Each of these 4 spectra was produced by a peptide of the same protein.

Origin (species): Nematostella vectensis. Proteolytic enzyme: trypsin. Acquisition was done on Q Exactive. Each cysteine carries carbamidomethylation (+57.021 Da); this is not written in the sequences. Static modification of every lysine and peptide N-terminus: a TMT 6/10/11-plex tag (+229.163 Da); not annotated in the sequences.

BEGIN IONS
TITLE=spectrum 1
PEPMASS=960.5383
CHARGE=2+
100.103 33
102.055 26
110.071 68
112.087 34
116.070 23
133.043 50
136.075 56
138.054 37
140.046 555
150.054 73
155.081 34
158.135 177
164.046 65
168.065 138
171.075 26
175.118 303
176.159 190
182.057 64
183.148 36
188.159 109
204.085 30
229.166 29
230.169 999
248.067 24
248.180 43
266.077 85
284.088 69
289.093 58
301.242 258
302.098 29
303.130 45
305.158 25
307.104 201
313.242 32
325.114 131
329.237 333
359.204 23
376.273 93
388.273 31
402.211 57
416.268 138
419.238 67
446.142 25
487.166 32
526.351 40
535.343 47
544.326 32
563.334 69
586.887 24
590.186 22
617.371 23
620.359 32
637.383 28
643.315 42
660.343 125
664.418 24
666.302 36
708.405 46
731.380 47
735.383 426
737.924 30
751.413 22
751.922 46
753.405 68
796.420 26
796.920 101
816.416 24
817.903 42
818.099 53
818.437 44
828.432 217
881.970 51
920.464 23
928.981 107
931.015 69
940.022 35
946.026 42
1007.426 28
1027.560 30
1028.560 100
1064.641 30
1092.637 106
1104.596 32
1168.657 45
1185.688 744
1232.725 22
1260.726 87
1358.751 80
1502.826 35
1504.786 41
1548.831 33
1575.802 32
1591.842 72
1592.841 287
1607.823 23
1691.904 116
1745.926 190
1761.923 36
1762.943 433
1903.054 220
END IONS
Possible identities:
* VSFGDKPAPGSPFR: 99%
Marked peaks:
mz,ion
175.118,y1
419.238,y3
660.343,y6
731.380,y7
828.432,y8
1185.688,y9
1591.842,y13
796.420,y13^2
329.237,b1
416.268,b2
563.334,b3
620.359,b4
735.383,b5
1092.637,b6
1260.726,b8
751.413,b11^2
305.158,y2-NH3
402.211,y3-NH3
643.315,y6-NH3
1168.657,y9-NH3
301.242,a1
388.273,a2
535.343,a3
1064.641,a6
1232.725,a8
526.351,internal KPA
112.087,imm. R-NH3
230.169,tag ion

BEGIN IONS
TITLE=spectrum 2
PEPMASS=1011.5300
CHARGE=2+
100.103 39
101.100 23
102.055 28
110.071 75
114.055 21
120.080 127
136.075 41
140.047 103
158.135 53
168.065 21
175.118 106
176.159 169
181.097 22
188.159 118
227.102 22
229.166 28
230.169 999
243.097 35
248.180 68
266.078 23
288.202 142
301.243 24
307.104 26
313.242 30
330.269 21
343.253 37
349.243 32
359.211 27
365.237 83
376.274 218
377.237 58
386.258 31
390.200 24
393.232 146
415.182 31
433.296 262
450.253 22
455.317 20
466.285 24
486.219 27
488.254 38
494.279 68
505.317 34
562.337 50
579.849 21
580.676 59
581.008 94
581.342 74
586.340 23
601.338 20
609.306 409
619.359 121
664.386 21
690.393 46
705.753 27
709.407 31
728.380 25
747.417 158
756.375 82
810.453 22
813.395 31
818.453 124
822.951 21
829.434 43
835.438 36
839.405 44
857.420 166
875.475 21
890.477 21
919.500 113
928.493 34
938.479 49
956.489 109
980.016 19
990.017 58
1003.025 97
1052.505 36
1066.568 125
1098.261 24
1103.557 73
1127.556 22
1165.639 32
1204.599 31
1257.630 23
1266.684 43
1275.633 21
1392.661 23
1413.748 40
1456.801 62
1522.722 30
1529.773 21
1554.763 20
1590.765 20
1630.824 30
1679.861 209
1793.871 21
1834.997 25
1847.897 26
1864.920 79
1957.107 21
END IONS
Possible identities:
* YTDFTVFTAGAGEGK: 99%
Marked peaks:
mz,ion
376.274,y1
433.296,y2
562.337,y3
619.359,y4
690.393,y5
747.417,y6
818.453,y7
919.500,y8
1066.568,y9
1165.639,y10
1266.684,y11
1413.748,y12
393.232,b1
494.279,b2
609.306,b3
756.375,b4
857.420,b5
956.489,b6
1103.557,b7
1204.599,b8
1275.633,b9
839.405,b5-H2O
938.479,b6-H2O
1257.630,b9-H2O
365.237,a1
466.285,a2
728.380,a4
928.493,a6
102.055,imm. E
120.080,imm. F
136.075,imm. Y
230.169,tag ion

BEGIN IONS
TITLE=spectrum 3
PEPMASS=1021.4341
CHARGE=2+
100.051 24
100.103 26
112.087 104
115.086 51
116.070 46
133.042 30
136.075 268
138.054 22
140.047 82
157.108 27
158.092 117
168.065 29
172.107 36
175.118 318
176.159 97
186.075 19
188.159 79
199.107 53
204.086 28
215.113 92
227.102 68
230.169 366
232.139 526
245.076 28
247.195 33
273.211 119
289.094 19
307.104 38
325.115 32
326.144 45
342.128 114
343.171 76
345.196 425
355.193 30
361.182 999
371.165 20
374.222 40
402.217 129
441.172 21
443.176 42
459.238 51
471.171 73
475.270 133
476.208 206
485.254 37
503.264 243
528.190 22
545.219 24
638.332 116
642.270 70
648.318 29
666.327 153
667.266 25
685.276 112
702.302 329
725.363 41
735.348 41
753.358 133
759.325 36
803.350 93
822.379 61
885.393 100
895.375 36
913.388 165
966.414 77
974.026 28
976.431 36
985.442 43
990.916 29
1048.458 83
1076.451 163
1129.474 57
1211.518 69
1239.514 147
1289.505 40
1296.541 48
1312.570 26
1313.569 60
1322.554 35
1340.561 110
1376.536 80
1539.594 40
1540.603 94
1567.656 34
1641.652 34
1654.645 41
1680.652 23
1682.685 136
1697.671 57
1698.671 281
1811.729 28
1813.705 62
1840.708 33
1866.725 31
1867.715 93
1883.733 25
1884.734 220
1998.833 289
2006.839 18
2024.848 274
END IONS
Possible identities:
* DGTYSCYYTPEDEGR: 99%
Marked peaks:
mz,ion
175.118,y1
232.139,y2
361.182,y3
476.208,y4
702.302,y6
803.350,y7
966.414,y8
1129.474,y9
1289.505,y10
1376.536,y11
1539.594,y12
1697.671,y14
345.196,b1
402.217,b2
503.264,b3
666.327,b4
753.358,b5
913.388,b6
1076.451,b7
1239.514,b8
1340.561,b9
157.108,y1-H2O
158.092,y1-NH3
215.113,y2-NH3
343.171,y3-H2O
685.276,y6-NH3
1680.652,y14-NH3
485.254,b3-H2O
648.318,b4-H2O
735.348,b5-H2O
895.375,b6-H2O
1322.554,b9-H2O
374.222,a2
475.270,a3
638.332,a4
725.363,a5
885.393,a6
1048.458,a7
1211.518,a8
1312.570,a9
199.107,internal TP
227.102,internal PE
245.076,internal ED
342.128,internal PED
443.176,internal TPED
471.171,internal PEDE
528.190,internal PEDEG
112.087,imm. R-NH3
133.042,imm. C(cam)
136.075,imm. Y
230.169,tag ion

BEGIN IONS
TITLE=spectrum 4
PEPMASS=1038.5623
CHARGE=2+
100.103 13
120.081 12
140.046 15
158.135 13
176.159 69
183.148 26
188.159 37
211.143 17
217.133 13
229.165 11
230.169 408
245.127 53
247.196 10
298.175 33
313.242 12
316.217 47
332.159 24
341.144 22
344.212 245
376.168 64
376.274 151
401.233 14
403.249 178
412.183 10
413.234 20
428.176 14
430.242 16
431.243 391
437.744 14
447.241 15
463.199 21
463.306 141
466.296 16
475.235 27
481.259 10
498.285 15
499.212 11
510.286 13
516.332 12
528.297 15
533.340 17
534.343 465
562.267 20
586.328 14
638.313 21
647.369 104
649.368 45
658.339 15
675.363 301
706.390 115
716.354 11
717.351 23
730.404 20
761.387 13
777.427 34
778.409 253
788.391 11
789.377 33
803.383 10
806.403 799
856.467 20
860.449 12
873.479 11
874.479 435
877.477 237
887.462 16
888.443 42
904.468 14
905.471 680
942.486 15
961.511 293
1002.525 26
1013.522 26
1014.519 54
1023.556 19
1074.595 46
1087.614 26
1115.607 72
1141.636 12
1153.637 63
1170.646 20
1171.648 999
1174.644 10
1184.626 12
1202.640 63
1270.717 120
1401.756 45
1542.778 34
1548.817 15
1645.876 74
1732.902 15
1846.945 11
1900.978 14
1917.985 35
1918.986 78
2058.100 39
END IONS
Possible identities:
* NSPFMVPISPAGDASK: 99%
Marked peaks:
mz,ion
376.274,y1
463.306,y2
534.343,y3
649.368,y4
706.390,y5
777.427,y6
874.479,y7
961.511,y8
481.259,y8^2
1074.595,y9
1171.648,y10
586.328,y10^2
1270.717,y11
1401.756,y12
1548.817,y13
1645.876,y14
1732.902,y15
344.212,b1
431.243,b2
528.297,b3
675.363,b4
806.403,b5
905.471,b6
1002.525,b7
1115.607,b8
1202.640,b9
1542.778,b13
516.332,y3-H2O
856.467,y7-H2O
1153.637,y10-H2O
413.234,b2-H2O
510.286,b3-H2O
658.339,b4-NH3
788.391,b5-H2O
789.377,b5-NH3
887.462,b6-H2O
888.443,b6-NH3
1184.626,b9-H2O
316.217,a1
403.249,a2
647.369,a4
778.409,a5
877.477,a6
1087.614,a8
1174.644,a9
183.148,internal PI-CO
211.143,internal PI
217.133,internal PF-CO
245.127,internal PF
298.175,internal PIS
332.159,internal SPF
341.144,internal PAGD
376.168,internal PFM
412.183,internal PAGDA
463.199,internal SPFM
475.235,internal PFMV
499.212,internal PAGDAS
120.081,imm. F
230.169,tag ion

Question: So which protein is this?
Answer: Calponin-homology (CH) domain-containing protein (NEMVEDRAFT_v1g239614, A7RNL3).